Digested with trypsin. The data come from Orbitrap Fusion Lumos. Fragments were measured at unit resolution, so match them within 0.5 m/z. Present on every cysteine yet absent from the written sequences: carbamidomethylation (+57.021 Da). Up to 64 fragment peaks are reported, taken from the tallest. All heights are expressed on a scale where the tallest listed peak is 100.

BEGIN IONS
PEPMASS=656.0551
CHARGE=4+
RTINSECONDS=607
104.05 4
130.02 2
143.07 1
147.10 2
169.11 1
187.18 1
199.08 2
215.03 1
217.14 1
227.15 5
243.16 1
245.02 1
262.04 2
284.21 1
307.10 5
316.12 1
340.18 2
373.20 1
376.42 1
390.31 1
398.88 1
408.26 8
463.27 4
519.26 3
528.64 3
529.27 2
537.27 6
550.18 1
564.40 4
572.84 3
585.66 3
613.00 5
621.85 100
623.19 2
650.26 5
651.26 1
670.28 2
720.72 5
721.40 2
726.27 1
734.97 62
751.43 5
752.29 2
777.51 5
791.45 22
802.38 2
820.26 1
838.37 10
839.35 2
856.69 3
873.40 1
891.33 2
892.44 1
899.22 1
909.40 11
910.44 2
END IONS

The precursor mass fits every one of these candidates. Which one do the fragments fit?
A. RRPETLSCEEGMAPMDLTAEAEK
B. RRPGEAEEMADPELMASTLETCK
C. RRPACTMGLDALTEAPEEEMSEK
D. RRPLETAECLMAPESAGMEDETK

Best fit: B

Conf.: confident, 99%
Fragment annotation:
imm(M): 104.05
y2: 307.10
y3: 408.26
b8^2: 463.27
y4-H2O: 519.26
y4: 537.27
b10^2: 564.40
b11^2: 621.85
y5: 650.26
y5 iso1: 651.26
b12^2: 670.28
b13^2: 734.97
y6: 751.43
y6 iso1: 752.29
b14^2: 791.45
y7: 838.37
y7 iso1: 839.35
y8: 909.40
y8 iso1: 910.44